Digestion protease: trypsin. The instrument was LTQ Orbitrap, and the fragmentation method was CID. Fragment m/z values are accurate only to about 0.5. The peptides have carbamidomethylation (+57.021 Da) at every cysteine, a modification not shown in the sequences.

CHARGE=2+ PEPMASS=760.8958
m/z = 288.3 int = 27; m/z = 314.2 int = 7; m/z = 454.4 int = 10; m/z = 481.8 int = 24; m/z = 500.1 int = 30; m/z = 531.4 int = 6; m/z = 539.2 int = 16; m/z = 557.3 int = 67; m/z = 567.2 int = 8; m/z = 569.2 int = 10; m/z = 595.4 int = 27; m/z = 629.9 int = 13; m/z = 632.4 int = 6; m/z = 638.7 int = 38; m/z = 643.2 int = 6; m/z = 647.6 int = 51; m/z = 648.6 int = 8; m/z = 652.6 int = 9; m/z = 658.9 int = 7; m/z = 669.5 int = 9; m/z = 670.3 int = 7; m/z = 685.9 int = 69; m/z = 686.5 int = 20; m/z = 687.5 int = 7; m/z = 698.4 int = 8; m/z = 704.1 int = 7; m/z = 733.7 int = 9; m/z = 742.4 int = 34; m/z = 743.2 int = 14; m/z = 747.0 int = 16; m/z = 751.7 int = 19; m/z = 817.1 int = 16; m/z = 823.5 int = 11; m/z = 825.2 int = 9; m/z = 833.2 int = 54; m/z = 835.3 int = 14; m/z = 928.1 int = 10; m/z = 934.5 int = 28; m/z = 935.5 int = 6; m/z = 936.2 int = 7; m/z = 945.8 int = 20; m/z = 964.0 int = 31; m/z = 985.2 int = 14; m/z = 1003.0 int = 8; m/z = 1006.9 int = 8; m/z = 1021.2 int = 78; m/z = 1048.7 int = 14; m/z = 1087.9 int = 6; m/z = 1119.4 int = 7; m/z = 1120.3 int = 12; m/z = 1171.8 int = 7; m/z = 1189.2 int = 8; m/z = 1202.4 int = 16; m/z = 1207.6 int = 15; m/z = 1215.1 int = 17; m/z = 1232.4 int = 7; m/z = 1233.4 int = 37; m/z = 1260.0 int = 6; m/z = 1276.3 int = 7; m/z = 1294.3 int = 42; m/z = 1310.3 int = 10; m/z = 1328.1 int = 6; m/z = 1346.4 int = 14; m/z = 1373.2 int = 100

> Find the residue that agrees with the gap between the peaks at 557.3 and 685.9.
The gap equals 128.6 and corresponds to glutamate (E), which has a residue mass of 129.0.

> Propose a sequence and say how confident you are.
LLSWSTFEGPDIR - near certain

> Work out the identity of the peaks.
b3 314.2 | y4 or b4 500.1 | y5-H2O 539.2 | y5 557.3 | b5-H2O 569.2 | y11²⁺ 647.6 | y6 685.9 | y12²⁺ 704.1 | parent-H2O²⁺ 751.7 | b7-H2O 817.1 | y7 833.2 | b7 835.3 | y8 934.5 | y8 13C 935.5 | a8 936.2 | b8 964.0 | y9 1021.2 | y10-H2O 1189.2 | b11 1233.4 | y11-H2O 1276.3 | y11 1294.3 | b12 1346.4

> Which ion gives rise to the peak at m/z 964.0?
m/z 964.0 is assigned as b8, that is, the first 8 residues (LLSWSTFE), charge 1+.

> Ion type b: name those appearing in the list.
b3, b7, b8, b11 and b12.

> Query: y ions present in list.
y5, y6, y7, y8, y9, y11 and y12.

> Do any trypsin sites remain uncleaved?
Zero missed sites.